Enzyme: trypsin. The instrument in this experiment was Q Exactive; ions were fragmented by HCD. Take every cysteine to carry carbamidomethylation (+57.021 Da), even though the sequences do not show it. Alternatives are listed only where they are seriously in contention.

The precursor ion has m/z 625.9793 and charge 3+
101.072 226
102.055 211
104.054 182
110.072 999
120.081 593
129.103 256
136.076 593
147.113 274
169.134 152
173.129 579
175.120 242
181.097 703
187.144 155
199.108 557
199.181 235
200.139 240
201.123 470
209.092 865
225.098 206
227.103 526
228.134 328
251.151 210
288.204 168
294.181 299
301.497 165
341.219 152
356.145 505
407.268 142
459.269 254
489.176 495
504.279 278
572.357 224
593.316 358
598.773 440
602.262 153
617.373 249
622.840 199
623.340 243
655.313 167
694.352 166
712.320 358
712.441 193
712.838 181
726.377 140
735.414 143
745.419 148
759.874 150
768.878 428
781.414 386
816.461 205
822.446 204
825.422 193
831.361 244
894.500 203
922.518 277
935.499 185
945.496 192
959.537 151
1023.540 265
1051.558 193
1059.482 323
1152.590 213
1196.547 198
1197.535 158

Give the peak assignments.
ion	m/z
y4	489.18
y5	602.26
y7	831.36
y9	1059.48
y10	1196.55
y10 2+	598.77
y11 2+	655.31
y13 2+	768.88
y14 2+	825.42
b2	227.10
y13-H2O 2+	759.87
b2-H2O	209.09
a1	102.06
a2	199.11
int(ILN)	341.22
imm. Q	101.07
imm. M	104.05
imm. H	110.07

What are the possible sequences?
{"EPILNIHDLTQIHSDM": "confident"}

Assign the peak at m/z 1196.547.
Assignment for m/z 1196.547: y10, i.e. the last 10 residues (HDLTQIHSDM), charge 1+.

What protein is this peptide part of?
Proteasome activator complex subunit 3 (PSME3, Q5F3J5, Gallus gallus), residues 47 to 62; it is shared, with other genes numbering 6.

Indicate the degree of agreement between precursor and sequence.
The mass error is -1.9 ppm, as the calculated m/z is 625.9805.

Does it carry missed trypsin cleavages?
No missed cleavages.